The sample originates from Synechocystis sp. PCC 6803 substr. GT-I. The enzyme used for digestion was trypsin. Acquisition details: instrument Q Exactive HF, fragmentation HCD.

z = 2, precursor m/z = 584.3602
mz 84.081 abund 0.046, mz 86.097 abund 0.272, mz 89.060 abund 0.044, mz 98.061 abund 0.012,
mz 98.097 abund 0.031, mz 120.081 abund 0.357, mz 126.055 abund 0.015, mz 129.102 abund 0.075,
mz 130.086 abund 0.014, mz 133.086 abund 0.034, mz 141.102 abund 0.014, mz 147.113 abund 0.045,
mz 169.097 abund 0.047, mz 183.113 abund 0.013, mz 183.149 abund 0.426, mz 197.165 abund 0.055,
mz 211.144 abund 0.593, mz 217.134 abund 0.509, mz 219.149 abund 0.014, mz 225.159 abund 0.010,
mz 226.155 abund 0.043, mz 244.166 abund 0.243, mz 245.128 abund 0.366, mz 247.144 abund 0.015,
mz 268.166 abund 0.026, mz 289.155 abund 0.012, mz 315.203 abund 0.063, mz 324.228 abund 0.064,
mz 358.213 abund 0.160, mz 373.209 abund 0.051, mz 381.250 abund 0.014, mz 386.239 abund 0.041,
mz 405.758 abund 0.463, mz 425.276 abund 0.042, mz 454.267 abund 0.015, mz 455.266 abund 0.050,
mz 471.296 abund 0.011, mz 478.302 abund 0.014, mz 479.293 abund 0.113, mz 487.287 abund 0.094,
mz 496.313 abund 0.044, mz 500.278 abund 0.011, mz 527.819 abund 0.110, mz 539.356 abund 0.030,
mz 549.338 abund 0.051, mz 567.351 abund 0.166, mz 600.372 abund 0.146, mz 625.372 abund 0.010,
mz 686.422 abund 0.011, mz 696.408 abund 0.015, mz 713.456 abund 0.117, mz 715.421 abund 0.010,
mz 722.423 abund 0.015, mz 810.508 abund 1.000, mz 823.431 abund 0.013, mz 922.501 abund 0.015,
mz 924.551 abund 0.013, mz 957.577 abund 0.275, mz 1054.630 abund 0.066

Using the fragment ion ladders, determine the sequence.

The precursor has m/z 584.3602 and charge 2+, which gives a neutral mass of 1166.706 Da.

Reading from the C-terminal end, the y series starts at water plus a proton (19.018):
y1 147.113: +128.095 = K
y2 244.166: +97.053 = P
y3 315.203: +71.037 = A
y4 386.239: +71.036 = A
y5 487.287: +101.048 = T
y6 600.372: +113.085 = L/I
y7 713.456: +113.084 = L/I
y8 810.508: +97.052 = P
y9 957.577: +147.069 = F
y10 1054.630: +97.053 = P
From the end of the y ladder to the whole peptide (MH+): 113.08 = L/I

Take a proton (1.007) as the start and read the b series from the N-terminus:
b2 211.144: +210.137 = a gap that could be L/I + P
b3 358.213: +147.069 = F
b4 455.266: +97.053 = P
b 924.551: +469.285 = a stretch of undetermined residues
Taking water and the last b ion from MH+ leaves 225.15 = a gap that could be K + P

The sequence assigned to this spectrum is LPFPLLTAAPK, and its computed mass is 1166.706 Da. The steps do not tell L from I, so the letters chosen there are not shown by the ladders.

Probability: 0.99
Fragment matches:
  810.508 y8
  211.144 b2
  217.134 int. PF-CO
  405.758 y8 2+
  183.149 a2
  245.128 int. PF
  120.081 imm F
  957.577 y9
  86.097 imm L/I
  244.166 y2
  567.351 int. PLLTAA
  358.213 b3
  600.372 y6
  713.456 y7
  479.293 y9 2+
  527.819 y10 2+
  487.287 y5
  129.102 y1-H2O
  1054.630 y10
  324.228 int. PLL
  315.203 y3
  455.266 b4
  169.097 int. AP
  84.081 imm K-NH3
  147.113 y1
  496.313 int. PLLTA
  226.155 y2-H2O
  425.276 int. PLLT
  386.239 y4
  130.086 y1-NH3
  141.102 int. AP-CO
  924.551 b9
  471.296 int. FPLL